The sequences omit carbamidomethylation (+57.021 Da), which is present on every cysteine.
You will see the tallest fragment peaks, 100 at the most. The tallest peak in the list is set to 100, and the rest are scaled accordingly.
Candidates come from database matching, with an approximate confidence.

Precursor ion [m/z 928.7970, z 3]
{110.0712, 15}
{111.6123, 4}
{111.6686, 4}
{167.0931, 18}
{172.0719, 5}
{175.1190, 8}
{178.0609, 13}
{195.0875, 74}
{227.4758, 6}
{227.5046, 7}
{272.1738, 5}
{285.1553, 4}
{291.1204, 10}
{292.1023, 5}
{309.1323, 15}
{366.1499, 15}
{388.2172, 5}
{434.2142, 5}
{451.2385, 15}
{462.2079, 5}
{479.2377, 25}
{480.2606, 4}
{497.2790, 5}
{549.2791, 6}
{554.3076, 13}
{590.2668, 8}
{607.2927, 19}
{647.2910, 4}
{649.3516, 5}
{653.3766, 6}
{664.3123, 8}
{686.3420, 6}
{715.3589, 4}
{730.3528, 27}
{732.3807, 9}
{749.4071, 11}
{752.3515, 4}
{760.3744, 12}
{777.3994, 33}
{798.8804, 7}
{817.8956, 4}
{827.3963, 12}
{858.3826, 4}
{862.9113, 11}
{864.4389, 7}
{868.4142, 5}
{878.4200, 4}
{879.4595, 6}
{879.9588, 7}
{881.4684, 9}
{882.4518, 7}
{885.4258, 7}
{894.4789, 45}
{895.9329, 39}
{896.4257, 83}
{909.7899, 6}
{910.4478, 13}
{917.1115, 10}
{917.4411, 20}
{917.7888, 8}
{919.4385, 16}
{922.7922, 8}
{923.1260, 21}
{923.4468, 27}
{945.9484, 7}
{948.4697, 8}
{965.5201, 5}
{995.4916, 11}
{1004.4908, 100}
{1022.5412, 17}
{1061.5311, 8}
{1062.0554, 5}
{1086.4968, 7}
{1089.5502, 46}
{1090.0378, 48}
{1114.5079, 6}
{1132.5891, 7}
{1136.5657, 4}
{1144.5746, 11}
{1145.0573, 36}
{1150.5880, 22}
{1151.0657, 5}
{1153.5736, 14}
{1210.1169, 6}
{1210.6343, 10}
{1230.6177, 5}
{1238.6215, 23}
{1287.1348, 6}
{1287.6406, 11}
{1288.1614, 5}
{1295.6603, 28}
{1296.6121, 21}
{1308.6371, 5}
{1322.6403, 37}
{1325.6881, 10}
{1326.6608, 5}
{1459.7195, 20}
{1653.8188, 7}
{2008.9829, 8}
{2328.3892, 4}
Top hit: GHNGLQGLP[+15.9949]GLAGHHGDQGAP[+15.9949]GAVGPAGPR, more likely than not, 70%
Marked peaks: y22^2+ at 1004.49, b2 at 195.09, y24^2+ at 1089.55, y10 at 894.48, y15 at 1322.64, y25-NH3^2+ at 1145.06, b8 at 777.40, y28^2+ at 1295.66, y16^2+ at 730.35, b5 at 479.24, y27^2+ at 1238.62, y13 at 1150.59, precursor-NH3^3+ at 923.13, b29-H2O^2+ at 1296.61, y16 at 1459.72, b6 at 607.29, a2 at 167.09, y12 at 1022.54, y20^2+ at 919.44, b4 at 366.15, H immonium at 110.07, b3 at 309.13, a5 at 451.24, y25^2+ at 1153.57, b19^2+ at 910.45, y6 at 554.31, y18^2+ at 827.40, b16^2+ at 760.37, y28-NH3^2+ M+1 at 1287.64, a8 at 749.41, y25-H2O^2+ at 1144.57, y22-H2O^2+ at 995.49, y19^2+ at 862.91, b14 at 1325.69, b3-H2O at 291.12, b6-NH3 at 590.27, b7 at 664.31, y1 at 175.12, precursor-H2O^3+ at 922.79, y17^2+ at 798.88, b20^2+ at 945.95, y28-NH3^2+ at 1287.13, y29^3+ at 909.79, int P[+15.9949]GLAGH at 549.28, y7 at 653.38, y26^2+ at 1210.12, b3-NH3 at 292.10, y5 at 497.28, b14-NH3 at 1308.64, y2 at 272.17, y11 at 965.52, int NG at 172.07, b5-NH3 at 462.21, b7-NH3 at 647.29, int NGL at 285.16, b17^2+ at 817.90, y5-NH3 at 480.26

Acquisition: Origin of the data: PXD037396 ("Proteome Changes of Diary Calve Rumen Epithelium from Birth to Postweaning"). Sample source (organism): Bos taurus. Digestion enzyme: trypsin. Setup: Q Exactive HF, HCD.